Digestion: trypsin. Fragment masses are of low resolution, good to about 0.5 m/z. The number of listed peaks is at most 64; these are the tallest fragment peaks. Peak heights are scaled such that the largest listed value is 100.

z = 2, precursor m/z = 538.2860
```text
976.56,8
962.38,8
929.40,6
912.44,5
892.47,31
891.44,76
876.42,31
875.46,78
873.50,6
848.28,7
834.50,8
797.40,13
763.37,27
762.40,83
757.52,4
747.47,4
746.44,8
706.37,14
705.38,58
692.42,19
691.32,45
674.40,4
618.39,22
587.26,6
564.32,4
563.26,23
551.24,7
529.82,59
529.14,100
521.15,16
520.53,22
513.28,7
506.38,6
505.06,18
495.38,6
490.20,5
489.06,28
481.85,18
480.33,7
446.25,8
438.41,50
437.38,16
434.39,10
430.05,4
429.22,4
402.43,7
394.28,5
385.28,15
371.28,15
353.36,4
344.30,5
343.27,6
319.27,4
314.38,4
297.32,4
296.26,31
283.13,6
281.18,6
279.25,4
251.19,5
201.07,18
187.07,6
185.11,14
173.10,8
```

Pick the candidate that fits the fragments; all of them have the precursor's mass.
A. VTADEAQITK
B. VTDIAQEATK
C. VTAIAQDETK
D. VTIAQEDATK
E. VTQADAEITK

The peptide is VTIAQEDATK (D).

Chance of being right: 0.99
Assigned peaks: 319.27 is y3 +ATK, 434.39 is y4 +D, 563.26 is y5 +E, 691.32 is y6 +Q, 762.40 is y7 +A, 875.46 is y8 +I, 438.41 is y8^2, 976.56 is y9 +T, 489.06 is y9^2, 201.07 is b2 +VT, 385.28 is b4 +IA, 513.28 is b5 +Q, 757.52 is b7 +ED, 929.40 is b9 +AT, 674.40 is y6-NH3, 296.26 is b3-H2O, 495.38 is b5-H2O, 912.44 is b9-NH3, 173.10 is a2, 529.14 is precursor-H2O^2, 564.32 is y5 13C, 692.42 is y6 13C, 763.37 is y7 13C, 876.42 is y8 13C